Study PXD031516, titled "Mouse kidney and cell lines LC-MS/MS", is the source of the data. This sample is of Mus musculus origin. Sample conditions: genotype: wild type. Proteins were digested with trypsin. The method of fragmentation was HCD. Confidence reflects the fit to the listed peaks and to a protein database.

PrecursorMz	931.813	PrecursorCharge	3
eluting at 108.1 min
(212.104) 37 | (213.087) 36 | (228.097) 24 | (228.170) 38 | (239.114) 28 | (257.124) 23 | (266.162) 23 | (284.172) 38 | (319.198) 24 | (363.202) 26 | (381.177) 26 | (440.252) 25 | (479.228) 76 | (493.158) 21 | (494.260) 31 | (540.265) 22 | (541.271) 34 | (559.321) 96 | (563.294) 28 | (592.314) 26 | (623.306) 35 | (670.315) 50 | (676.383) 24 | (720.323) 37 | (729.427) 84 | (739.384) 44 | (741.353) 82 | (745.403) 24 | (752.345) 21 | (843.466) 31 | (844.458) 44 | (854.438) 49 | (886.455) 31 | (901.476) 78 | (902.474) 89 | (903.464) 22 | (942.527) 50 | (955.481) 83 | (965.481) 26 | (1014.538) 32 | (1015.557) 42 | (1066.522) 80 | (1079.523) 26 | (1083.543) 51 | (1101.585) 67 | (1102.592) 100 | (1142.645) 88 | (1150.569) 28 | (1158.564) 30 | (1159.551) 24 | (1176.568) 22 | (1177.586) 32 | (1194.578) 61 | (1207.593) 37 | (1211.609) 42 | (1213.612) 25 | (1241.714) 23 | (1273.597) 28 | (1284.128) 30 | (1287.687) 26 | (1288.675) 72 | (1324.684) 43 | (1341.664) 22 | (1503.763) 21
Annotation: 955.48 [y8], 741.35 [y6], 1194.58 [y10-NH3], 1083.54 [y9], 670.32 [y5], 854.44 [y7], 1324.68 [y11], 1211.61 [y10], 284.17 [y2], 228.17 [b2], 623.31 [int(PDPALE)], 541.27 [y4], 1177.59 [y20 2+], 494.26 [int(PDPAL)], 381.18 [int(PDPA)], 1213.61 [b11], 440.25 [b4], 266.16 [y2-H2O], 540.27 [int(PALEE)], 1341.66 [b12]
Proposed peptide: KVPDPALEESFQQLQQTLAEEQHK
Conf.: secure, 99%
Next best: none found
Modifications: none | Calculated mass: 2792.3981 Da | Backbone bonds with an ion: 13 of 23 | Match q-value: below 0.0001 | Precursor neutral mass: 2792.417 Da | Order taken from the database: K1-V2, P3-D4, P5-F11, E21-Q22, H23-K24
Likely also present: FDDDKVSIVTPEDILR, 2+, precursor 931.48. Ions: 493.16 [b4], 720.32 [b6], 942.53 [y8], 1142.65 [y10], 1241.71 [y11]